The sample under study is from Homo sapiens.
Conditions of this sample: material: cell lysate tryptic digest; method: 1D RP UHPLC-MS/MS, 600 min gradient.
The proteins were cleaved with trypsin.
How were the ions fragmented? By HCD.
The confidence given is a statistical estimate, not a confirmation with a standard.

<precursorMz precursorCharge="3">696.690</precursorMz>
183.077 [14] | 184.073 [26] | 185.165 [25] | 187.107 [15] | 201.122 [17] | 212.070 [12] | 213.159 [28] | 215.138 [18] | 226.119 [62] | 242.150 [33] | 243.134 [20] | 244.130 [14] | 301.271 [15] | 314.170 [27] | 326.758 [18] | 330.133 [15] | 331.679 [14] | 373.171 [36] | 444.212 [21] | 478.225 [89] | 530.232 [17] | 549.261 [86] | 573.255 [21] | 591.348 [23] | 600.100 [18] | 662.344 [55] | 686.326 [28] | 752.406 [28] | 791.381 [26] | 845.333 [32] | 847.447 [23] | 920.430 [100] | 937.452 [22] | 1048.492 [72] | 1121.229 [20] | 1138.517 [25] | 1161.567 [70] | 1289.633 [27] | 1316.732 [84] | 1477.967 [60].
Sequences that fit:
  [Carbamyl]-SLEAEILQLQEELASSER (confidence 99%)
PTMs: carbamylation on the N-terminus; Calculated monoisotopic mass: 2087.0382 Da; Backbone bonds with an ion: 13 of 17; Protein: Myosin-10 (MYH10, P35580); Species: Homo sapiens
Assignments: 215.138 -> internal-LE-CO; 226.119 -> b2-H2O; 242.150 -> internal-LQ; 243.134 -> internal-LE; 244.130 -> b2; 314.170 -> internal-LEA; 331.679 -> y6(2+); 373.171 -> b3; 444.212 -> b4; 478.225 -> y4; 549.261 -> y5; 573.255 -> b5; 662.344 -> y6; 686.326 -> b6; 791.381 -> y7; 920.430 -> y8; 1048.492 -> y9; 1161.567 -> y10; 1289.633 -> y11